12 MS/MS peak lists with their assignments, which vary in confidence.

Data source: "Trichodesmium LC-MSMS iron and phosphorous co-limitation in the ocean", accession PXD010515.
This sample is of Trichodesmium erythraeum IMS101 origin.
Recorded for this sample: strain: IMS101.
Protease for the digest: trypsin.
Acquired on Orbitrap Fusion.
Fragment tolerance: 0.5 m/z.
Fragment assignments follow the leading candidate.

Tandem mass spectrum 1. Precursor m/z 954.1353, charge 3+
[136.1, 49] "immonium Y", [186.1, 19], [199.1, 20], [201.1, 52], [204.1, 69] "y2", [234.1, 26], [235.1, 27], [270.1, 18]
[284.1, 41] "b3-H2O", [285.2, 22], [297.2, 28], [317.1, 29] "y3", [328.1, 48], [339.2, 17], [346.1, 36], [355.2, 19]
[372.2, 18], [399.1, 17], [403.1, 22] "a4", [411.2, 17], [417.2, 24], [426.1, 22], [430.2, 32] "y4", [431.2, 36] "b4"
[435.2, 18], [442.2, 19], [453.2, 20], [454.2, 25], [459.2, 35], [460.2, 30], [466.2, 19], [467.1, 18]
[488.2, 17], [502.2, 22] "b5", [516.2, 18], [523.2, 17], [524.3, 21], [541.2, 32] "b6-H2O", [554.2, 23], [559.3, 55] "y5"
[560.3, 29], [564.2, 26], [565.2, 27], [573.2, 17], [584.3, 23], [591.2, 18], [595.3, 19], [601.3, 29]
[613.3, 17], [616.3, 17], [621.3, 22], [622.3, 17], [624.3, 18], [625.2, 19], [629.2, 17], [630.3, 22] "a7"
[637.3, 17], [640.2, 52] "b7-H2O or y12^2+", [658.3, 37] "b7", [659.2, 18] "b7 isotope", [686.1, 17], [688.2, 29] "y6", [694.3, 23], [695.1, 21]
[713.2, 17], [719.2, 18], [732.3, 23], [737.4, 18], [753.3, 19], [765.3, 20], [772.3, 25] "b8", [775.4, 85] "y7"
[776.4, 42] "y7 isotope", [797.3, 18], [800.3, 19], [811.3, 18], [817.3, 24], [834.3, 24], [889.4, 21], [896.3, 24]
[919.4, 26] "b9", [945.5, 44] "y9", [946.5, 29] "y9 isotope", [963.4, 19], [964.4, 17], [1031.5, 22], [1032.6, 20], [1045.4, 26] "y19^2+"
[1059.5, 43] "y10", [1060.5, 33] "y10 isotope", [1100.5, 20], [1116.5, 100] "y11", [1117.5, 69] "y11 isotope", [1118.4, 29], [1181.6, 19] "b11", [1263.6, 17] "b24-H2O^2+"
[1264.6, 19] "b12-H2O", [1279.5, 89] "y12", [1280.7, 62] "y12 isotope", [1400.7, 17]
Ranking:
- TSLEAGVNFFDTAEVYGNGLSEELLGK 99%

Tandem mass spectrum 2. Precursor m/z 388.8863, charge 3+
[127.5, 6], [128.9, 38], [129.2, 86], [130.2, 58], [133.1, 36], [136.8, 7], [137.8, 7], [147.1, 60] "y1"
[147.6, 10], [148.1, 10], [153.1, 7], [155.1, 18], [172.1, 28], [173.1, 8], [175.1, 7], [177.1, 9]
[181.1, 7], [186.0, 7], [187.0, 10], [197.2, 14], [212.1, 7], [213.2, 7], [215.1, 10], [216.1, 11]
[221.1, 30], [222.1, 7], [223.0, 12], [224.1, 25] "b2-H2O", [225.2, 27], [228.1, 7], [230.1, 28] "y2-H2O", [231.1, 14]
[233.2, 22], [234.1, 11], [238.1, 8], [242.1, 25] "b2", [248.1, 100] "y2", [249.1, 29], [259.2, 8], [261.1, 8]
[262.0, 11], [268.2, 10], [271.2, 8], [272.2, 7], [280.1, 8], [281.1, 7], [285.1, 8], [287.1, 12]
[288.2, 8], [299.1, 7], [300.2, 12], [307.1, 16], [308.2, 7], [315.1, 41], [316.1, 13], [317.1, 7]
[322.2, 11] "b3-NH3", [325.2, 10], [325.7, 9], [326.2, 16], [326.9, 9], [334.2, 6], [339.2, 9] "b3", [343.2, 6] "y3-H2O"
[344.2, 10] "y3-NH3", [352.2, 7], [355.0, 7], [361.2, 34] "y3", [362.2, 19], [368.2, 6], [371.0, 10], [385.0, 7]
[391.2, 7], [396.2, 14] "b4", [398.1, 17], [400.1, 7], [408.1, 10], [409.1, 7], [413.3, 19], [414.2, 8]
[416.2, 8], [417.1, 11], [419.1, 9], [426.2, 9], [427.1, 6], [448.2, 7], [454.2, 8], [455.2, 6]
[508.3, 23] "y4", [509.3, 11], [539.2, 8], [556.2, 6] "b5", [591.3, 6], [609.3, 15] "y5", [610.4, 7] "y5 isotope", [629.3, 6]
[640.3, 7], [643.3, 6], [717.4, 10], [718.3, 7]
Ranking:
- KLPGC[Carbamidomethyl]TFITK 99%

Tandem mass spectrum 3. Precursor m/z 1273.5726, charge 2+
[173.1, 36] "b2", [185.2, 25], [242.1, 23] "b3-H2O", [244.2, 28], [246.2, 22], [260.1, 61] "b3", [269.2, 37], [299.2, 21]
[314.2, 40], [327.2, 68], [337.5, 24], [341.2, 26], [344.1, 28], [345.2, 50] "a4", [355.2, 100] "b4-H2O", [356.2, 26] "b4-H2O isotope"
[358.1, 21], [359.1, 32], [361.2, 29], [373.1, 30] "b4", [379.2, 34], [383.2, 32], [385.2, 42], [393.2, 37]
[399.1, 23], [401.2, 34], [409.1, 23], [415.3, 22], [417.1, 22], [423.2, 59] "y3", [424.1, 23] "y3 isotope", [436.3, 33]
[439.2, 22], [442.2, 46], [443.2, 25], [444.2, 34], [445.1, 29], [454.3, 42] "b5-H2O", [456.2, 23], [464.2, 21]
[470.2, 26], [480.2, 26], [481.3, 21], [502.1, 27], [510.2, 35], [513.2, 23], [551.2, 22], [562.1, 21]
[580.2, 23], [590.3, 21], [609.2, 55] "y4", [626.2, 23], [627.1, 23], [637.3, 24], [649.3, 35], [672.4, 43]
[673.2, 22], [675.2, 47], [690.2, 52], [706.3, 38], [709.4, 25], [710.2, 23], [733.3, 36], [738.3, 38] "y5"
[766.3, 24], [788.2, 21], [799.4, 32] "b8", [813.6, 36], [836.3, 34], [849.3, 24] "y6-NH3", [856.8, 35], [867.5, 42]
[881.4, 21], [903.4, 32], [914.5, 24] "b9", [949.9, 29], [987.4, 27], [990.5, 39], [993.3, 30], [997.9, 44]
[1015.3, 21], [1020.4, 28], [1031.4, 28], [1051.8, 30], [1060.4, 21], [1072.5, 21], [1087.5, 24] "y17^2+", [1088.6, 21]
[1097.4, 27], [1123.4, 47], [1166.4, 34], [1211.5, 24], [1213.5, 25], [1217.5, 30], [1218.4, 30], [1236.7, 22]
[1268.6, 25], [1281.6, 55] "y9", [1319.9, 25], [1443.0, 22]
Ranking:
- TASIVVDLDSYTWNDQEWM[Oxidation]EK 90%

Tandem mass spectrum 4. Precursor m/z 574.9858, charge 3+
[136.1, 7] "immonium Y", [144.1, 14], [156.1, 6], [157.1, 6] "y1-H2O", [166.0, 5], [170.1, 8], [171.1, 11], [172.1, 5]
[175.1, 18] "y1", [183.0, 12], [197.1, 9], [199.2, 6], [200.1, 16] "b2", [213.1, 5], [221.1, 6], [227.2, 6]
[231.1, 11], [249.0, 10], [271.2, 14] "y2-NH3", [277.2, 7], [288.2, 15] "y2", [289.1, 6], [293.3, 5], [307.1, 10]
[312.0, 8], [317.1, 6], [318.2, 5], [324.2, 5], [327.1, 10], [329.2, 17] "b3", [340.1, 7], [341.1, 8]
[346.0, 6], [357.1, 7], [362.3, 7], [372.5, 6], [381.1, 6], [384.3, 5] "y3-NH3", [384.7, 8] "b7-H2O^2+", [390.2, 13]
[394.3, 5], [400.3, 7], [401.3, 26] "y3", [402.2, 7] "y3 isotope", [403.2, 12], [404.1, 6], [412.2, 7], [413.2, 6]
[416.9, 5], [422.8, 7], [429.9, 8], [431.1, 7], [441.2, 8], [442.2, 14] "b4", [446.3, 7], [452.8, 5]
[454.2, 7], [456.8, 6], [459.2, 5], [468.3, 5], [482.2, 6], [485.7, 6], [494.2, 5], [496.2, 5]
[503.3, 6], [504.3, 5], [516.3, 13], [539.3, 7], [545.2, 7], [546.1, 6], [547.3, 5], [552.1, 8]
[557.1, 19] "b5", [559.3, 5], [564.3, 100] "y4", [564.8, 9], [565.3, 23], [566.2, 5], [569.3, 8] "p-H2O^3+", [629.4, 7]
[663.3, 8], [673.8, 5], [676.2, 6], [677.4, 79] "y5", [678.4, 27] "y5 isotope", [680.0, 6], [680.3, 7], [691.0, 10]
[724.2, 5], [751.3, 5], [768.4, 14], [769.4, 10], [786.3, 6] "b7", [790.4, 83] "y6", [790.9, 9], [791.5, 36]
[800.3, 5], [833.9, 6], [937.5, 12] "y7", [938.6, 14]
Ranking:
- AQELDQTFLLYLLR 99%

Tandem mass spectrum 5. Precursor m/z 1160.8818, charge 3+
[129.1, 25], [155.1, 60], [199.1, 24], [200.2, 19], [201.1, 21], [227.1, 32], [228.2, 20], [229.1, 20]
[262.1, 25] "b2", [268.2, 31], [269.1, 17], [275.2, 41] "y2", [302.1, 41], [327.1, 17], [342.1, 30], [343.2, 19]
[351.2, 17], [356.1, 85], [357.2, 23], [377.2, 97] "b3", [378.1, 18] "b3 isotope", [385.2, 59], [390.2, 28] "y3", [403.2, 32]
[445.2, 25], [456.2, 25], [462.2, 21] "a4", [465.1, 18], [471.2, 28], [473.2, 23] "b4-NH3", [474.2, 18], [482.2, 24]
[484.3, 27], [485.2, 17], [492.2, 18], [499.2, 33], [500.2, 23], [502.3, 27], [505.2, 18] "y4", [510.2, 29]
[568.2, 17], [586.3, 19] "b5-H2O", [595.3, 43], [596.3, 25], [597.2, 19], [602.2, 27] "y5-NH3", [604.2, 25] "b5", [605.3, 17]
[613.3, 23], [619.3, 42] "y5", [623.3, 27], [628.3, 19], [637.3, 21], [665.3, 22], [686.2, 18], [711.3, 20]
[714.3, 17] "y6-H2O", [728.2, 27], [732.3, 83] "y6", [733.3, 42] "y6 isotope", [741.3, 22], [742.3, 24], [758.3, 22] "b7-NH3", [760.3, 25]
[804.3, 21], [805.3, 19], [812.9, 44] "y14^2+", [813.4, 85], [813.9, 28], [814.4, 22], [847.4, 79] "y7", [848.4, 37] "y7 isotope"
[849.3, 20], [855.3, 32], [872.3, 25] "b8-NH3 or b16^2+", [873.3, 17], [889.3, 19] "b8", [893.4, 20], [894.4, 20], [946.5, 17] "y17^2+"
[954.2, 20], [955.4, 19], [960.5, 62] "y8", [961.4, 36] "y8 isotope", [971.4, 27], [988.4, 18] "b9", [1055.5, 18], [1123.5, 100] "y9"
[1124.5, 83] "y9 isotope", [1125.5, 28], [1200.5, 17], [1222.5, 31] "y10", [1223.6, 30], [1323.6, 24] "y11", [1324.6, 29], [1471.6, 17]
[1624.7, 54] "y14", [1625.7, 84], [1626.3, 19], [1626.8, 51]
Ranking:
- FNDINGNNVMDPEEPGLPGFTVYLDLNDDKK 99%

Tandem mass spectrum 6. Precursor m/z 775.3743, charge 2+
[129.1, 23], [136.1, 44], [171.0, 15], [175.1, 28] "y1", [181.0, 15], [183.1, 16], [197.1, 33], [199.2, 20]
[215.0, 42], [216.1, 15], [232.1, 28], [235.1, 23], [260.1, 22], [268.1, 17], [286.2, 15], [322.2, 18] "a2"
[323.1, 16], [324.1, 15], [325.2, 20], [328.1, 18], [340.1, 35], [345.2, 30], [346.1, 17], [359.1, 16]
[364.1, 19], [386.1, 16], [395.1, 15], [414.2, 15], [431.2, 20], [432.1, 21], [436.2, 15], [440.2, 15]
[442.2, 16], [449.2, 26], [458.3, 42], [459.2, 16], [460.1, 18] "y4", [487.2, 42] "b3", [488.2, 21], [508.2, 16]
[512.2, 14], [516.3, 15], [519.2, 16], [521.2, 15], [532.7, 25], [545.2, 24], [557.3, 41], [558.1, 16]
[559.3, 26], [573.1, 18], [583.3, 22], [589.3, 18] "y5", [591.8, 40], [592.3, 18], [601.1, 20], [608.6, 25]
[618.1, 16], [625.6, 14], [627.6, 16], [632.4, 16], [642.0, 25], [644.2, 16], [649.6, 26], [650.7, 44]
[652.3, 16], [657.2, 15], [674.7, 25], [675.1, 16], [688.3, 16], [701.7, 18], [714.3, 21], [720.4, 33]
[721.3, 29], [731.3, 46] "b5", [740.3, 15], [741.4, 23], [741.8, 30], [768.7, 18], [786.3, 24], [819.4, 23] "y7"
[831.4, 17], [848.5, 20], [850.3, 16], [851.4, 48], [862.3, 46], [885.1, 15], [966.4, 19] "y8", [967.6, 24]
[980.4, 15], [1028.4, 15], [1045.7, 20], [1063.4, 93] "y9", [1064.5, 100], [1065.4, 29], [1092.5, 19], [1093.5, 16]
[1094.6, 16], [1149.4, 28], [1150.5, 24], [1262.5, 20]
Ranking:
- YWHPFTEEALTR 98%

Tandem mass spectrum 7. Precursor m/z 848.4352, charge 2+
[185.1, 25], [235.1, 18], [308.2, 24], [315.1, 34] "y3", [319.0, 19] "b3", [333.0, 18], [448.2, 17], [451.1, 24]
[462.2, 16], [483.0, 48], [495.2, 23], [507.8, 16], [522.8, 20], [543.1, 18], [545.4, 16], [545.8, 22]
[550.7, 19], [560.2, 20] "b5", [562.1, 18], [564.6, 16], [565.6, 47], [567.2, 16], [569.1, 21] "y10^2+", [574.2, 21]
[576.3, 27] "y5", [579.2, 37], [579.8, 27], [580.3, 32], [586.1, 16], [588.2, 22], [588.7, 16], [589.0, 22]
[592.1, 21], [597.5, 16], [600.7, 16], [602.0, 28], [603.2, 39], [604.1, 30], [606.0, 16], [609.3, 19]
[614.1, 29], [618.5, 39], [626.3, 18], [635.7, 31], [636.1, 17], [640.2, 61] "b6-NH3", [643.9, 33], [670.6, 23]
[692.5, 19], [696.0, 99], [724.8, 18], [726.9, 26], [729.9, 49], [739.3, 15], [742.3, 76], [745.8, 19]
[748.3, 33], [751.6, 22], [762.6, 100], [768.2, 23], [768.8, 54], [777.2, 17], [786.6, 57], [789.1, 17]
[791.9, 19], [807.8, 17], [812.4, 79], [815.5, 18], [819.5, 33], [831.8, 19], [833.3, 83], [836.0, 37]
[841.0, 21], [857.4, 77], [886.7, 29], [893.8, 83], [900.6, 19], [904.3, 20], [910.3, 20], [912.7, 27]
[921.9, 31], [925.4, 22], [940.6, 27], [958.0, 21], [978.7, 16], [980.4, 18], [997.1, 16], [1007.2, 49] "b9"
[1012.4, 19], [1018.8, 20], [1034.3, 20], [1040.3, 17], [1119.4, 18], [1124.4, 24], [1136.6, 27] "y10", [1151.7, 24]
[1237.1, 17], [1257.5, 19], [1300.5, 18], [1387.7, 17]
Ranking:
- NGM[Oxidation]LQPHNVIFNPAK 85%
- something else 15%

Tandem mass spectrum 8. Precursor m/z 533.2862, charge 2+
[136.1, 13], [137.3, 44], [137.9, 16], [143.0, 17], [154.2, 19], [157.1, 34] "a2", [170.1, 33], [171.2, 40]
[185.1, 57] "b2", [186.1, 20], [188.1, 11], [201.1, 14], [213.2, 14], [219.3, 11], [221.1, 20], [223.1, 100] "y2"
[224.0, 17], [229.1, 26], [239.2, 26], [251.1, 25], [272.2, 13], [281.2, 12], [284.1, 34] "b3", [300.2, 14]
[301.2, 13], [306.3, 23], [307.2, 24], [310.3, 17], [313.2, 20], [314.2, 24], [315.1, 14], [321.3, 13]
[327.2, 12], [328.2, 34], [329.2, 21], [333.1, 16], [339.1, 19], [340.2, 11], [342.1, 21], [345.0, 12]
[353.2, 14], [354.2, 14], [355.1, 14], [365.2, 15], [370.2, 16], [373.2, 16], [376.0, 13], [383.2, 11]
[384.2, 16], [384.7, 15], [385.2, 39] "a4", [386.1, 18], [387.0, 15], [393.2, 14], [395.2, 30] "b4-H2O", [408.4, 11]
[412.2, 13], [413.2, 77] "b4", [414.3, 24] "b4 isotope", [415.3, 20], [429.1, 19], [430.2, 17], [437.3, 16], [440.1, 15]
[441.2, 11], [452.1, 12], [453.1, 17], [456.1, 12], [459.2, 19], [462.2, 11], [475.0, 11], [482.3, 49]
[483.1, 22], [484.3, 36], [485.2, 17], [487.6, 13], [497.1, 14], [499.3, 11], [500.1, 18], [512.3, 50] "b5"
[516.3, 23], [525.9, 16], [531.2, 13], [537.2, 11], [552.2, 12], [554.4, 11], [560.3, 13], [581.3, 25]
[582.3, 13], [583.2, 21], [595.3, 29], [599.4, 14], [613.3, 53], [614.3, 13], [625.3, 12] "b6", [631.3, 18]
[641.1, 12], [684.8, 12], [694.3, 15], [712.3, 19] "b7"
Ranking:
- ALVEVLSMFG 99%

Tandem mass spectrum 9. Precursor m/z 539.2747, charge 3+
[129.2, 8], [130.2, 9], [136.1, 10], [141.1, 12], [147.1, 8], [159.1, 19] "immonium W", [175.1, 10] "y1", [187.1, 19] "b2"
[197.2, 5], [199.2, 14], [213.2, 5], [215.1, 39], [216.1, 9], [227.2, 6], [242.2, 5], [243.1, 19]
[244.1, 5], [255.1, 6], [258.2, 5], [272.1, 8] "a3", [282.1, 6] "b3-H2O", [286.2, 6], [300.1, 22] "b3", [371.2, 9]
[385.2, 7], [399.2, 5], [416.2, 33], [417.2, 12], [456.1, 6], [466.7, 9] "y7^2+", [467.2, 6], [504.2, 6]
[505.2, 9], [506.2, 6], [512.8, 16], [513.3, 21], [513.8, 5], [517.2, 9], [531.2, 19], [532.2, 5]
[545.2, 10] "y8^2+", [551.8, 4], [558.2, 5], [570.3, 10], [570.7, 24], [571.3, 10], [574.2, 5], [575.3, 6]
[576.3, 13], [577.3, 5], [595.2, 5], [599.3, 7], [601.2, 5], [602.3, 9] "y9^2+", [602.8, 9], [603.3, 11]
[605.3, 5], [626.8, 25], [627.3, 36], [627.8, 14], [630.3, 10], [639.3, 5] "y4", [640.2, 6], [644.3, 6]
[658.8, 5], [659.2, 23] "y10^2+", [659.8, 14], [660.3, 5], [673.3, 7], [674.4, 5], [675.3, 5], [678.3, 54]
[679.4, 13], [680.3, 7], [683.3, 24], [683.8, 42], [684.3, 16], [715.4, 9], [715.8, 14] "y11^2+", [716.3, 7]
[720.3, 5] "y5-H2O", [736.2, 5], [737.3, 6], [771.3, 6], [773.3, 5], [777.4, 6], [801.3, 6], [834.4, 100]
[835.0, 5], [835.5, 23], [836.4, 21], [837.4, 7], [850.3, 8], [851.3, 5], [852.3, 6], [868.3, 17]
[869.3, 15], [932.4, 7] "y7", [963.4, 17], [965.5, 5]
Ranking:
- GELLDRPPVWM[Oxidation]MR 55%
- GELLDRPPVWMM[Oxidation]R 35%
Positional isomers that this scan does not fully resolve.

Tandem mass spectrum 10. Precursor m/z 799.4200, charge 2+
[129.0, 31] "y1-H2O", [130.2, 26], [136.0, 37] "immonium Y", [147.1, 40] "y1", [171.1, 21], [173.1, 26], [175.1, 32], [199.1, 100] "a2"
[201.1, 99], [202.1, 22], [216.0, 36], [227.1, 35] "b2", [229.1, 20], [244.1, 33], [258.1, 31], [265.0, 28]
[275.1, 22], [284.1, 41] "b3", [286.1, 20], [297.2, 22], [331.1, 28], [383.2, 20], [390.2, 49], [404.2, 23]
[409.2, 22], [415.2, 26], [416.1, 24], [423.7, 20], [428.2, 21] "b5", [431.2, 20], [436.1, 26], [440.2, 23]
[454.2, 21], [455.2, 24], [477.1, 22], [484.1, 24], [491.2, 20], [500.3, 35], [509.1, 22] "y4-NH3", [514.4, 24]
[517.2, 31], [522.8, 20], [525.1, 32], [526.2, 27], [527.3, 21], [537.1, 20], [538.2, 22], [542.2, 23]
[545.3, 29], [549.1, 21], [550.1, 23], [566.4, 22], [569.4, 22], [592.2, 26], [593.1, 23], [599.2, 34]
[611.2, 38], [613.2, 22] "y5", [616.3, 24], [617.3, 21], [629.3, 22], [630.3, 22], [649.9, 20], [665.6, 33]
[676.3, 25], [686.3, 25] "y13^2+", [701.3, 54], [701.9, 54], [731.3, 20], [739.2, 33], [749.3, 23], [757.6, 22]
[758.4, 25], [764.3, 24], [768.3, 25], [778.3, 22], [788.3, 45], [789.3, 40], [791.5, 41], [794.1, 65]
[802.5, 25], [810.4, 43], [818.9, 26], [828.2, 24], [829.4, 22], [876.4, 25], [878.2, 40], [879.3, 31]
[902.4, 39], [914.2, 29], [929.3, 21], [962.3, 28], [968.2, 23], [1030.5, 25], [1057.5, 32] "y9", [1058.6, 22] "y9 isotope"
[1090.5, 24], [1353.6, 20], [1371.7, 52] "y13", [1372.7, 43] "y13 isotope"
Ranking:
- IIGSGLETTLSSYEK 99%

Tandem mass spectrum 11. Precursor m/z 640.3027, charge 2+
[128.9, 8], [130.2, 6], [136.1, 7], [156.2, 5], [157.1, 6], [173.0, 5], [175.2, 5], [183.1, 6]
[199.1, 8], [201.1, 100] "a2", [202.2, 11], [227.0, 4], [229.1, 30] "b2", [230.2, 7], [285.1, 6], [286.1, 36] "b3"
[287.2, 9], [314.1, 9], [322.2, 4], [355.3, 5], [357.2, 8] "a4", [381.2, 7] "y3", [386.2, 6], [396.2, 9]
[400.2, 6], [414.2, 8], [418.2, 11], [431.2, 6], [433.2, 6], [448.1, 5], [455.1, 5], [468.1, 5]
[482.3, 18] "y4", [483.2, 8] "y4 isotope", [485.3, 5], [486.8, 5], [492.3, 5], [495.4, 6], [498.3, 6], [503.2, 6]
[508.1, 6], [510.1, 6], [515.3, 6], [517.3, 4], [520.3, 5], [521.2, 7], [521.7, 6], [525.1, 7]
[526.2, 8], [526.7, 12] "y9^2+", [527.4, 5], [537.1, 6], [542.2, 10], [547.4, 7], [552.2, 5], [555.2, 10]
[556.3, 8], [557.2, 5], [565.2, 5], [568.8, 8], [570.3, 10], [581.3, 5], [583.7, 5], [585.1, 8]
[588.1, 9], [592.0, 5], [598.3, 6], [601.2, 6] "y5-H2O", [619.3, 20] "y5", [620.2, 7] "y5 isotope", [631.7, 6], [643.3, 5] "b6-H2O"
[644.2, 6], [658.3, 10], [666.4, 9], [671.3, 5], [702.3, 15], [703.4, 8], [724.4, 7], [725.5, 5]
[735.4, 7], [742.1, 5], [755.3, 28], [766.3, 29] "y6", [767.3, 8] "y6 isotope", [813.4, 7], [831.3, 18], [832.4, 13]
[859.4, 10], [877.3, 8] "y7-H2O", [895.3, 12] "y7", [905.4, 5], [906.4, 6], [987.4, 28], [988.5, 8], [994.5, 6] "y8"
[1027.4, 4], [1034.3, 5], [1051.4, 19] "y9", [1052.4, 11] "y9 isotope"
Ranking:
- DIGVEFHTM[Oxidation]SK 99%

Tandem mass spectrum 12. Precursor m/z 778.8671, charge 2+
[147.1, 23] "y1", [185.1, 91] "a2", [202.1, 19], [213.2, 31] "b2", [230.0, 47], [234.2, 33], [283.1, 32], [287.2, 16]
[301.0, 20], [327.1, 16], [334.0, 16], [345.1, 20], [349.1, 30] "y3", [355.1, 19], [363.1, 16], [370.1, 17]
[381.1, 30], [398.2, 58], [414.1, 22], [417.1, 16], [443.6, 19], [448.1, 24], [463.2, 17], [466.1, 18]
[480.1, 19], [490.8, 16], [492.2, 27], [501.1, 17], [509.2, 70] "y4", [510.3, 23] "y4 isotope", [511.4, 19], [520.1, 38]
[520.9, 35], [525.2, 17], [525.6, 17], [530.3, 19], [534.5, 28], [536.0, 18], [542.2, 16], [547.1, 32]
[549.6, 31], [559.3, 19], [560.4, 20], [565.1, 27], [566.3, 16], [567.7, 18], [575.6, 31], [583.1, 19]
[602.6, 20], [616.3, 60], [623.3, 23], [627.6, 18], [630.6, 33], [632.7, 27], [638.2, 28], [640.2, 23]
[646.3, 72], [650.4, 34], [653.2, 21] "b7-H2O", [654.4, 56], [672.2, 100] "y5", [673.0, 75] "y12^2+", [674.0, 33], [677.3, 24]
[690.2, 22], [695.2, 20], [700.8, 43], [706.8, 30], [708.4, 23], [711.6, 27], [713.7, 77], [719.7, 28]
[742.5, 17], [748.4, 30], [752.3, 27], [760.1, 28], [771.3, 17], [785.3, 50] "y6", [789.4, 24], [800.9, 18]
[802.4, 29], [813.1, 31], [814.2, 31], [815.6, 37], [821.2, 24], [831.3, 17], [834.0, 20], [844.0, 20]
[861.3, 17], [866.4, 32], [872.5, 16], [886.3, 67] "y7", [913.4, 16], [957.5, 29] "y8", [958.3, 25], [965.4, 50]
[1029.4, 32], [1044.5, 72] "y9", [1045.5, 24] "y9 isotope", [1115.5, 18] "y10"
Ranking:
- VIDNASATIYC[Carbamidomethyl]SDK 99%